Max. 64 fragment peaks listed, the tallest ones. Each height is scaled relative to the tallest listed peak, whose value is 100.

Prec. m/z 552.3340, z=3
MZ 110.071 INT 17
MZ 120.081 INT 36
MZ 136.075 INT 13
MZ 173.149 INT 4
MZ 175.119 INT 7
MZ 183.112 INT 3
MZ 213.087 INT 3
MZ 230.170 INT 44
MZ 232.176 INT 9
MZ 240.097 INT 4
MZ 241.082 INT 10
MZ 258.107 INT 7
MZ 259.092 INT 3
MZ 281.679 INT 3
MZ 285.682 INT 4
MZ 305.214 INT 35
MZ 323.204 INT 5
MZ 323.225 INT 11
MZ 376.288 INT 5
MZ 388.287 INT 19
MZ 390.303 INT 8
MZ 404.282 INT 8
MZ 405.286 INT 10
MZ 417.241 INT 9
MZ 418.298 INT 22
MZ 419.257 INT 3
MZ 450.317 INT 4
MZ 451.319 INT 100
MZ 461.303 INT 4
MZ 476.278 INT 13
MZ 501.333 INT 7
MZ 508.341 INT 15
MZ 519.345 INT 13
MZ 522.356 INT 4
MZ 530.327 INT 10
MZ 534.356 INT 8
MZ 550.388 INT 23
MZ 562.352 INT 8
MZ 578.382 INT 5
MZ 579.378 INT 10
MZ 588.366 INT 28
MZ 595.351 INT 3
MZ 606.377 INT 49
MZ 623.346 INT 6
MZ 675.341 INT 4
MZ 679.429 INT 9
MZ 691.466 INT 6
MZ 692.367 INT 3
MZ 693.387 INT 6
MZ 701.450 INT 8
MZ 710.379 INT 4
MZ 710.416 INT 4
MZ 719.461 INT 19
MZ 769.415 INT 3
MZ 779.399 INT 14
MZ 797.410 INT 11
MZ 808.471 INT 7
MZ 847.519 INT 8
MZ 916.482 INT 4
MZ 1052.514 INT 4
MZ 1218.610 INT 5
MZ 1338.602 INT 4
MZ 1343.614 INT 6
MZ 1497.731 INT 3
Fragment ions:
y1	451.319
b3	606.377
cleaved tag	305.214
b3-H2O	588.366
y2	550.388
b1	418.298
b4	719.461
b2	519.345
internal-EE-H2O	241.082
y3	679.429
b4-H2O	701.450
a1	390.303
b5	847.519
internal-QE	258.107
y4	808.471
b2-H2O	501.333
a4	691.466
a3	578.382
internal-QE-H2O	240.097
internal-EE	259.092
Top candidate: (+304.21)-ITSLQEEVK(+304.21)
ID confidence: 0.99
PTMs: a TMTpro tag on the N-terminus and a TMTpro tag on K9 | Calculated monoisotopic mass: 1653.9798 Da | Mass error: +0.2 ppm | Share of listed intensity explained: 50% | Order taken from the database: none

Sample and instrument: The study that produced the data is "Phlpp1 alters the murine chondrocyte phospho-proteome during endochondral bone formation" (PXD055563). Organism(s): Mus musculus. The sample: material: chondrocytes; extract: total protein (unenriched); fraction: 05. Proteolysis was carried out with trypsin. Acquisition instrument: Orbitrap Fusion Lumos.